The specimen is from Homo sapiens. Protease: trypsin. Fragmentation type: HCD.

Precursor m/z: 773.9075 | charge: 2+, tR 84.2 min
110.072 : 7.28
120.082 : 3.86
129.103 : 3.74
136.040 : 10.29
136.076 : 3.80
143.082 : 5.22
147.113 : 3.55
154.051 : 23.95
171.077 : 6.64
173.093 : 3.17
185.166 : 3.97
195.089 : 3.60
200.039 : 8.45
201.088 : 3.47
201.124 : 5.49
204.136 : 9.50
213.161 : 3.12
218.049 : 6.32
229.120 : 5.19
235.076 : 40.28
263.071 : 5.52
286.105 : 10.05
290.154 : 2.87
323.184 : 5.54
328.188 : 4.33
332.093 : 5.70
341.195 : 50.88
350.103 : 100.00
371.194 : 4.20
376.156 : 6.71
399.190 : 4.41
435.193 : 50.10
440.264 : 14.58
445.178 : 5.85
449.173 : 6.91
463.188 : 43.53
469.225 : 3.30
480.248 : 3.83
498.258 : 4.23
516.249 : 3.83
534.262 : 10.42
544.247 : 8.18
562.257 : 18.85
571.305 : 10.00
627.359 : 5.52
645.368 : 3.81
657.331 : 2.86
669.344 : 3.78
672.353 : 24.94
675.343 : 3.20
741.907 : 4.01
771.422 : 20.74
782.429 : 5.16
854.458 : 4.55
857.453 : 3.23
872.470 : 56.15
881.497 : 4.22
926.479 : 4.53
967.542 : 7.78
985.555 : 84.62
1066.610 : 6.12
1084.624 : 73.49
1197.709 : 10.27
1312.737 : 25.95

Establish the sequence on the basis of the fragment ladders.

In neutral form, the 2+ precursor at m/z 773.9075 has a mass of 1545.800 Da.

y series, read from the C-terminus, starting from water plus a proton (19.018):
y1 147.113: +128.095 = K
y2 204.136: +57.023 = G
y3 341.195: +137.059 = H
y4 440.264: +99.069 = V
y5 571.305: +131.041 = M
y6 672.353: +101.048 = T
y7 771.422: +99.069 = V
y8 872.470: +101.048 = T
y9 985.555: +113.085 = L/I
y10 1084.624: +99.069 = V
y11 1197.709: +113.085 = L/I
y12 1312.737: +115.028 = D
Gap from the last y ion to MH+: 234.07 = perhaps M(+15.99) + S (order unknown)

b-ion series, N-terminus onward, starting at 1.007 (a proton):
b2 235.076: +234.069 = perhaps M(+15.99) + S (order unknown)
b3 350.103: +115.027 = D
b4 463.188: +113.085 = L/I
b5 562.257: +99.069 = V
b6 675.343: +113.086 = L/I

Reading, N- to C-terminus: [234.069]DLVLTVTMVHGK (unresolved stretches are given as masses). Any L could be I.

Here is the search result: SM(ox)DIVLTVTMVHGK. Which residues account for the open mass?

SM(ox) weighs 234.067, for the gap of 234.069.
Peptide mass: 1545.789 Da (calculated).

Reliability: very high, 99%
Peak identities: 110.072 Imm-H, 129.103 y1-18, 147.113 y1, 171.077 b2-64, 185.166 int IV-28, 195.089 int HG, 201.124 int TV, 204.136 y2, 213.161 int IV, 229.120 int DI, 235.076 b2, 263.071 int M(ox)D, 286.105 b3-64, 323.184 y3-18, 328.188 int DIV, 332.093 b3-18, 341.195 y3, 350.103 b3, 376.156 int M(ox)DI, 399.190 b4-64, 435.193 a4, 440.264 y4, 445.178 b4-18, 463.188 b4, 469.225 int TMVH, 498.258 b5-64, 534.262 a5, 544.247 b5-18, 562.257 b5, 571.305 y5, 657.331 b6-18, 672.353 y6, 675.343 b6, 741.907 precursor-64^2+, 771.422 y7, 854.458 y8-18, 857.453 b8-18, 872.470 y8, 967.542 y9-18, 985.555 y9, 1066.610 y10-18, 1084.624 y10, 1197.709 y11, 1312.737 y12